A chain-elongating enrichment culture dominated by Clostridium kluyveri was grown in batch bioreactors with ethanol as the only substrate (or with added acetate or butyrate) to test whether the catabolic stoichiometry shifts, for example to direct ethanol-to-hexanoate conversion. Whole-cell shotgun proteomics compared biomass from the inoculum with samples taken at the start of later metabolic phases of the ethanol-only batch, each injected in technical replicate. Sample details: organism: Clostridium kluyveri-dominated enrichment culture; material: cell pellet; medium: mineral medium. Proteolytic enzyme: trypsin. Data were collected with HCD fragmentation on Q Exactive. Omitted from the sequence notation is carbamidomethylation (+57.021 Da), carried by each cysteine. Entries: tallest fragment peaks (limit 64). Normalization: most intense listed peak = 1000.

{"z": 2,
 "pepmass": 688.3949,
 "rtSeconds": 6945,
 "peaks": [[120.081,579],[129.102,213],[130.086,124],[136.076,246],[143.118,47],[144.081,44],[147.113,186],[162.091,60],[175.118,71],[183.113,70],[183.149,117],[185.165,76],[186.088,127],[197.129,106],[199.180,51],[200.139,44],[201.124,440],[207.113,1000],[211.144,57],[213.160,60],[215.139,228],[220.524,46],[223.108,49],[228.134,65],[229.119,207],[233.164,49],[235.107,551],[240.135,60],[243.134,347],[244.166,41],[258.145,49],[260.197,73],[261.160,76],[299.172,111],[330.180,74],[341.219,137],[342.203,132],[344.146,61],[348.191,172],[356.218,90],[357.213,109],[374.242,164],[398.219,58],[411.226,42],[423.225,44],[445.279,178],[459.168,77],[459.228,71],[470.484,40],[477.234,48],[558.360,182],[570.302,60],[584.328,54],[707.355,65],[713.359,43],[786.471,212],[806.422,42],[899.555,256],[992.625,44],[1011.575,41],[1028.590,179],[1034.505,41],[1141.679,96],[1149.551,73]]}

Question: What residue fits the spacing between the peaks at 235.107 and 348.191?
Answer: A gap of 113.084 fits leucine or isoleucine (L/I), residue mass 113.084.

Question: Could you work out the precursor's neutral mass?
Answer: The m/z less the proton mass (1.00728), all multiplied by 2, is 1374.775 Da.

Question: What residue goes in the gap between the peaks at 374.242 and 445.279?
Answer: Taking the difference yields 71.037, in agreement with alanine (A), residue mass 71.037.

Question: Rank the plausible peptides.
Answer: SFLELVEIANLK
P(correct): 99%
Close rivals: none

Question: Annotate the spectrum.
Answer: 120.081 imm F, 129.102 y1-18, 130.086 y1-17, 147.113 y1, 185.165 int LV-28, 186.088 int AN, 200.139 int NL-28, 201.124 int VE-28, 207.113 a2, 213.160 int LV, 215.139 int LE-28, 228.134 int NL, 229.119 int VE, 233.164 int FL-28, 235.107 b2, 243.134 int LE, 260.197 y2, 261.160 int FL, 299.172 int IAN, 330.180 b3-18, 342.203 int ELV, 348.191 b3, 356.218 int LEL, 357.213 y3-17, 374.242 y3, 445.279 y4, 459.228 b4-18, 477.234 b4, 558.360 y5, 786.471 y7, 899.555 y8, 1011.575 y9-17, 1028.590 y9, 1141.679 y10

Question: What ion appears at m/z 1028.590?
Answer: At m/z 1028.590 the ion is y9, which denotes the last 9 residues (ELVEIANLK), charge 1+.

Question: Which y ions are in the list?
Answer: y1, y2, y3, y4, y5, y7, y8, y9 and y10.

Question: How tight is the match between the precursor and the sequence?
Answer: Calc. m/z 688.3952, error -0.5 ppm.